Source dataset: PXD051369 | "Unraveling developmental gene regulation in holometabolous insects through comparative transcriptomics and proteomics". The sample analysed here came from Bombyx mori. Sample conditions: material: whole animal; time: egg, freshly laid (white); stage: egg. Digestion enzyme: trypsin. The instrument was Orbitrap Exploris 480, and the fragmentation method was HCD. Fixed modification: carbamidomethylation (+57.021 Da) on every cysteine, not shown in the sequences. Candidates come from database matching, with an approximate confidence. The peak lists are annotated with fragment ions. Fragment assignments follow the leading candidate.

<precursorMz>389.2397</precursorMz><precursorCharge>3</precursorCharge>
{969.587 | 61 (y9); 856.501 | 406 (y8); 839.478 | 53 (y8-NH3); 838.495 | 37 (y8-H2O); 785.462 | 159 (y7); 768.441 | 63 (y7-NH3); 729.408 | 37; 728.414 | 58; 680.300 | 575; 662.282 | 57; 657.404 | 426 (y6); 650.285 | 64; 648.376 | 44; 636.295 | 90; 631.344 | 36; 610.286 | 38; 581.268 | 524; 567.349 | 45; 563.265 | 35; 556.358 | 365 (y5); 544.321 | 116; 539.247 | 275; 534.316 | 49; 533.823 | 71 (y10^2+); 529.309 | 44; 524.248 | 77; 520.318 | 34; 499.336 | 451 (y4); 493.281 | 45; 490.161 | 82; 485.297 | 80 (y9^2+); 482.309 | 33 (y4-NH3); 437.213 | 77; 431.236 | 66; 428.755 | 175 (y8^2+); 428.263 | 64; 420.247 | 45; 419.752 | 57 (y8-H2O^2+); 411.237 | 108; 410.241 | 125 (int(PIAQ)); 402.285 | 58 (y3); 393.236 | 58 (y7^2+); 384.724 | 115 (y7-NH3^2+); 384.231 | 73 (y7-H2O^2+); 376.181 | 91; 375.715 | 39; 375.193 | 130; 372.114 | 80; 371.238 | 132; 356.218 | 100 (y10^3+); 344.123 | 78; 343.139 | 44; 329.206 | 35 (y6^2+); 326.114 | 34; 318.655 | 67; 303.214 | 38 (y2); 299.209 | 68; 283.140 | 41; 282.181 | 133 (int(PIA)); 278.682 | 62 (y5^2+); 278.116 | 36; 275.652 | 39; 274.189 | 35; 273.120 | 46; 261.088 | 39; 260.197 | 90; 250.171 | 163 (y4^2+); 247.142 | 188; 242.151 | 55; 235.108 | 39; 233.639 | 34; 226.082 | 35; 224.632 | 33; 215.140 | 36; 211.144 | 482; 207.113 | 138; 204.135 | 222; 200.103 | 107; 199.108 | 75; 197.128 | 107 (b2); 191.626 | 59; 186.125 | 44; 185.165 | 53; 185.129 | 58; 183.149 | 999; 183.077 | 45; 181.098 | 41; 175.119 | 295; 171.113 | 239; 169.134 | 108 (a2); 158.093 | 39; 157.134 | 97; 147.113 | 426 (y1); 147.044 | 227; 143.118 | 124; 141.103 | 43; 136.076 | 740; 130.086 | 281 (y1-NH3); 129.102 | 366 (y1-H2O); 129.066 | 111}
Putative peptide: VPIAQTGPVRK (secure, 99%)
PTMs: none
Formula: C52H92N16O14
Intensity explained: 36%
Cleavages seen: 10 of 10
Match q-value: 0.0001
Order not shown by the fragments: none